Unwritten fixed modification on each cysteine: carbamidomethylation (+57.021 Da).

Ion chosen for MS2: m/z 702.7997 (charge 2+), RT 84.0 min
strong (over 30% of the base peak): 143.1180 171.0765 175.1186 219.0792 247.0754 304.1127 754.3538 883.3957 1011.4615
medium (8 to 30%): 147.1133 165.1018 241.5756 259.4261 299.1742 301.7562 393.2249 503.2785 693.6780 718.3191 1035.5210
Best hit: DMFQETMEAFR (0.99)
PTMs: none; Precursor mass error: -0.1 ppm; Intensity explained: 46%; Bond coverage: 6 of 10; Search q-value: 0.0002; Source protein: Myosin-9 (MYH9, F1MQ37); Protein positions: 317-327; Organism: Bos taurus; Measured neutral mass: 1403.585 Da
Labelled peaks: y1 = 175.1186, a2 = 219.0792, b2 = 247.0754, y3 = 393.2249, y6 = 754.3538, y7 = 883.3957, y8 = 1011.4615

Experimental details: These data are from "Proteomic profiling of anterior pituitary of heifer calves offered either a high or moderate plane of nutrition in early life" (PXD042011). The biological material was derived from Bos taurus. The study asks how an enhanced plane of nutrition in early life affects the anterior pituitary proteome of heifer calves. Calves were fed a high or moderate plane of nutrition from 3 to 21 weeks of age. Anterior pituitary tissue was then harvested for label-free proteomics. Sample details: material: anterior pituitary; time: 21 weeks of age. Peptides were generated by digestion with trypsin. The instrument in this experiment was Q Exactive HF; ions were fragmented by HCD.